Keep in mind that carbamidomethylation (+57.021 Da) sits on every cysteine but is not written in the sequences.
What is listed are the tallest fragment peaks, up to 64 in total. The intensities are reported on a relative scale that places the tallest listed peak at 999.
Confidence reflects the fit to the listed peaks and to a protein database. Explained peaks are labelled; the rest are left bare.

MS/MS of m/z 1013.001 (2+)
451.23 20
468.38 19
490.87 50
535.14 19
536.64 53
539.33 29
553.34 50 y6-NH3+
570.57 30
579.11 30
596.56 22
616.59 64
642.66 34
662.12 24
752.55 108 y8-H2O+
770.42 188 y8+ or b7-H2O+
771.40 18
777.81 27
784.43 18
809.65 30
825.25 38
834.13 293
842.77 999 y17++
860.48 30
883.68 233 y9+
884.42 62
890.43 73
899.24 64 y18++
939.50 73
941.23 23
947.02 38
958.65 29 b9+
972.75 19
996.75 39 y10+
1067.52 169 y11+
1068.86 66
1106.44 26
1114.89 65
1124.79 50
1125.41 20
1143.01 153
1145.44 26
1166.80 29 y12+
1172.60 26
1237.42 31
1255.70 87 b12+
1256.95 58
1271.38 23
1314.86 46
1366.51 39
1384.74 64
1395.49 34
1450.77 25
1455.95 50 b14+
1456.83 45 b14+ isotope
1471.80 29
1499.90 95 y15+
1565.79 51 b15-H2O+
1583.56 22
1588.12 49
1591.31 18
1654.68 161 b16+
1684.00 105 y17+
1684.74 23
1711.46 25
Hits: {"DLLPSDM[+15.9949]AVALLEAQAGTGH": "90%", "DLLP[+15.9949]SDMAVALLEAQAGTGH": "10%"}
Elemental formula: C86H141N23O31S; Calculated mass: 2023.9885 Da; Protein match: Plectin (PLEC, Q15149); Location: 3184-3203; Species: Homo sapiens; Neutral mass: 2023.987 Da; Order not shown by the fragments: D1-L2, P4-S5, D6-A8, E13-A14, Q15-A16, G17-H20

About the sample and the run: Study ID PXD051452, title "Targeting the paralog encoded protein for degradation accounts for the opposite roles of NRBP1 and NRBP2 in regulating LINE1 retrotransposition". organism=Homo sapiens. Experimental condition: strain: MCF-7; material: cells; extract: immunoprecipitate, in-gel trypsin digest. For digestion, trypsin was used. Expect fragment mass errors of up to 0.5 m/z.